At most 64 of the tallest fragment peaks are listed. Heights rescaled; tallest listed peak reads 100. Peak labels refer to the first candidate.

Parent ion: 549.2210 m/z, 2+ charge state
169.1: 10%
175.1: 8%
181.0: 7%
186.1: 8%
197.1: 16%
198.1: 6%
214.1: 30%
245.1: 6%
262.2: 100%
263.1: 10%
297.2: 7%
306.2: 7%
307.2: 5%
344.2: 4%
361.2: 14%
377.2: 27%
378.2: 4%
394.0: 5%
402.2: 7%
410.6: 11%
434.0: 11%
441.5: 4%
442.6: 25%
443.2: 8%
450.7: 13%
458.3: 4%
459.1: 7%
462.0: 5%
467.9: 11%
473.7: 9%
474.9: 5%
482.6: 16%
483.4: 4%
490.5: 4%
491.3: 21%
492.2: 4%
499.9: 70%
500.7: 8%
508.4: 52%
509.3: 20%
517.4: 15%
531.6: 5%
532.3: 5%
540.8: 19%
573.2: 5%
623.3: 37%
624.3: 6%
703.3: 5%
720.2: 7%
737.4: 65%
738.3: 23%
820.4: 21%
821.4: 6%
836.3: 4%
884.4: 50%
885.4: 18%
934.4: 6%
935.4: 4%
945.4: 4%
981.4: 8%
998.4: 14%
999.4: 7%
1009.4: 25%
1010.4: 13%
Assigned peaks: y1 175.1, y2 262.2, y3 377.2, y4 508.4, y5 623.3, y6 737.4, y7 884.4, y8 998.4, y8 2+ 499.9, b2 214.1, b3 361.2, b7 836.3, y6-NH3 720.2, y8-NH3 981.4, b2-NH3 197.1, b3-NH3 344.2, b4-NH3 458.3, b5-NH3 573.2, b6-H2O 703.3, a2 186.1, y3 iso1 378.2, y4 iso1 509.3, y5 iso1 624.3, y6 iso1 738.3, y7 iso1 885.4, y8 iso1 999.4
Best candidate: VNM[Oxidation]NDMDSR
Est. probability: 99%
Mods: oxidation on M3; Explained intensity: 63%; Bonds covered: 8 of 8; Observed mass: 1096.427 Da; Residues whose order the peaks leave open: none

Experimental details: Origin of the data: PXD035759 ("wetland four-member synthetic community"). Experimental condition: organism: Ruminiclostridium cellulolyticum + Desulfovibrio vulgaris + Methanospirillum hungatei + Methanosaeta concilii; strain: H10 + Hildenborough + JF-1 + GP6; material: cells (quad-culture cell pellet); medium: modified VM medium with 10 g/L cellulose. Proteins were subjected to digestion with trypsin. MS/MS on LTQ Orbitrap Elite, fragmentation by HCD. The fragment scans are low resolution (about ±0.5 m/z).